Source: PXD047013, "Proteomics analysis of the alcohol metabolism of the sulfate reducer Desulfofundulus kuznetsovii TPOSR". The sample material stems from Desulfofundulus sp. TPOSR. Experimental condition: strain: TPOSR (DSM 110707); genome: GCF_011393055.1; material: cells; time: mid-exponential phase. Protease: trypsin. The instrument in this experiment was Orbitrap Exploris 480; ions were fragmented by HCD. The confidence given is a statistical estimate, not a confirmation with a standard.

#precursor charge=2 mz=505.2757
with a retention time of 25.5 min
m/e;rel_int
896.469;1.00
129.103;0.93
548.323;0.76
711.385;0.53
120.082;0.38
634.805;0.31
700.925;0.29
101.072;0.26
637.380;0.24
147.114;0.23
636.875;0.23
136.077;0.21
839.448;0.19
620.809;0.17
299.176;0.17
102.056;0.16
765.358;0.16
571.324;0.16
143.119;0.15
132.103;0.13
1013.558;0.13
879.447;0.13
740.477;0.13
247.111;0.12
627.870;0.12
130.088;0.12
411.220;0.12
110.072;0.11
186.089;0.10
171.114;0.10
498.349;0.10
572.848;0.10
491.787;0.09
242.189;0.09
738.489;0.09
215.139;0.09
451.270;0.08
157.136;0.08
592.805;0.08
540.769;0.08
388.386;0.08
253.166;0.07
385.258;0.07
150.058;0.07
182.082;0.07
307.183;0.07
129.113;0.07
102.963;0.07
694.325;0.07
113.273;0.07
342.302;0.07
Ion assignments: y1 +Y = 182.082; y3 +RL = 451.270; y4 +P = 548.323; y5 +Y = 711.385; y6 +Q = 839.448; y7 +G = 896.469; b2 +IG = 171.114; b3 +Q = 299.176; y7-NH3 = 879.447; a2 = 143.119; imm(Q) = 101.072; imm(R) = 129.113; imm(Y) = 136.077
Peptide matches:
* IGQYPRLY (confidence 0.90)
Mods: none | Chemical formula: C48H72N12O12 | Backbone bonds with an ion: 6 of 7 | Neutral mass: 1008.537 Da